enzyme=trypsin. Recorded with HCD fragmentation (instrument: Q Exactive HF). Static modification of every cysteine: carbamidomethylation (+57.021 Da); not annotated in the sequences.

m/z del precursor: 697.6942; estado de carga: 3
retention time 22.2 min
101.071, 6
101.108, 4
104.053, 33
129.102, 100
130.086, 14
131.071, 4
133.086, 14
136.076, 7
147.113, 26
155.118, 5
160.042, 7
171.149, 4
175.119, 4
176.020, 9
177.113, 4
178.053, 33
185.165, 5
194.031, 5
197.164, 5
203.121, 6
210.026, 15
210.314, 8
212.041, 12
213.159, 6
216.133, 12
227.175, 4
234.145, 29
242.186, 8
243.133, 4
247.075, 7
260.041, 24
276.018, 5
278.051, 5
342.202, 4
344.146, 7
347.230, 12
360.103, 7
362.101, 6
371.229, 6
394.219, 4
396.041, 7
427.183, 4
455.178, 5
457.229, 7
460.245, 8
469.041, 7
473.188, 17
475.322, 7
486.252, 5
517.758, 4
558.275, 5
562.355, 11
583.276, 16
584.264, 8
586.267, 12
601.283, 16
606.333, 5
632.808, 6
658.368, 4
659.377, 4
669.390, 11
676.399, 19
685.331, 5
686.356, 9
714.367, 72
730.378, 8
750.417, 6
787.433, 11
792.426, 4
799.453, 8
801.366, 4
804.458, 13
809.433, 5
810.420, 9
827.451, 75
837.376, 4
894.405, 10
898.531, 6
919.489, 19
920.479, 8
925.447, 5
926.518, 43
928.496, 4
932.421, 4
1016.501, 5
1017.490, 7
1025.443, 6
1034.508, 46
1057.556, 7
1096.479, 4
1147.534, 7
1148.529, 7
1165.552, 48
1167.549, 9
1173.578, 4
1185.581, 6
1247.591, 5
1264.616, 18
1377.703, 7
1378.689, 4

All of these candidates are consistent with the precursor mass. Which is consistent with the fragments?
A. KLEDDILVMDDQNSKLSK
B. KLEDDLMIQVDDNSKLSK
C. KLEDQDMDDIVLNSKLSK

(A)

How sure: very high, 99%
Ion assignments: 101.07 [Q immonium], 101.11 [a1], 104.05 [M immonium], 129.10 [y1-H2O], 130.09 [y1-NH3], 147.11 [y1], 177.11 [b3-H2O²⁺], 185.17 [int LV-CO], 213.16 [int LV], 216.13 [y2-H2O], 227.18 [int IL], 234.15 [y2], 242.19 [b2], 243.13 [int LE], 247.08 [int MD], 342.20 [int DIL], 344.15 [int DDI], 347.23 [y3], 360.10 [int EDD], 362.10 [int MDD], 371.23 [b3], 394.22 [y7-NH3²⁺], 457.23 [int DDIL], 460.25 [y8²⁺], 473.19 [int LEDD], 475.32 [y4], 486.25 [b4], 517.76 [y9²⁺], 562.36 [y5], 583.28 [y10²⁺], 601.28 [b5], 632.81 [y11²⁺], 659.38 [y6-NH3], 676.40 [y6], 714.37 [b6], 787.43 [y7-NH3], 799.45 [a7], 804.46 [y7], 809.43 [b7-H2O], 810.42 [b7-NH3], 827.45 [b7], 919.49 [y8], 925.45 [y16²⁺], 926.52 [b8], 1016.50 [y9-H2O], 1017.49 [y9-NH3], 1034.51 [y9], 1057.56 [b9], 1147.53 [y10-H2O], 1148.53 [y10-NH3], 1165.55 [y10], 1247.59 [y11-NH3], 1264.62 [y11], 1377.70 [y12]